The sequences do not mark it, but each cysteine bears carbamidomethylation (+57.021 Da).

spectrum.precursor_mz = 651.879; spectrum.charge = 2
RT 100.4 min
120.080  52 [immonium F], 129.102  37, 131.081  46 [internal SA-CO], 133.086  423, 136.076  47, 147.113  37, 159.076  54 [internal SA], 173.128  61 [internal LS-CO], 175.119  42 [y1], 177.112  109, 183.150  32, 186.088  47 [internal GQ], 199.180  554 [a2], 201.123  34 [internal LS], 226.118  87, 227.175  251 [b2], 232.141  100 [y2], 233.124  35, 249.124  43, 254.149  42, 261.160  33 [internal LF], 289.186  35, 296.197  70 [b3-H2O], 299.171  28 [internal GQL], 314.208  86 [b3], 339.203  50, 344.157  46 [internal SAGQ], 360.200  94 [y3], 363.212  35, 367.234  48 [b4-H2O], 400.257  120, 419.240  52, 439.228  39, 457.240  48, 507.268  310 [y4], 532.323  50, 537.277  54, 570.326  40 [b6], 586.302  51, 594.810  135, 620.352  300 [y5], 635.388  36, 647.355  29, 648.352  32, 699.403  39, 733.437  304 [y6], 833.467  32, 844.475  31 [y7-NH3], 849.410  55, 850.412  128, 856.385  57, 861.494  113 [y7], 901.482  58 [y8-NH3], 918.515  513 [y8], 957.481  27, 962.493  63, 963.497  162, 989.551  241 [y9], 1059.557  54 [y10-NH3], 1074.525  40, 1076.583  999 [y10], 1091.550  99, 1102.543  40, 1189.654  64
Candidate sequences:
  LLSAGQLLFQGR: high
PTMs: none
Chemical formula: C59H99N17O16
Organism: Homo sapiens
Neutral mass: 1301.743 Da

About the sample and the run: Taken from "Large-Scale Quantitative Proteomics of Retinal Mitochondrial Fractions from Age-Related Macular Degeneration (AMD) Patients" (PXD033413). Sample organism: Homo sapiens. Experimental condition: material: retinal pigment epithelium, organelle-enriched fraction; clinical group: no AMD (Minnesota Grading System stage 1). The protease here was trypsin. Measured on Orbitrap Fusion Lumos.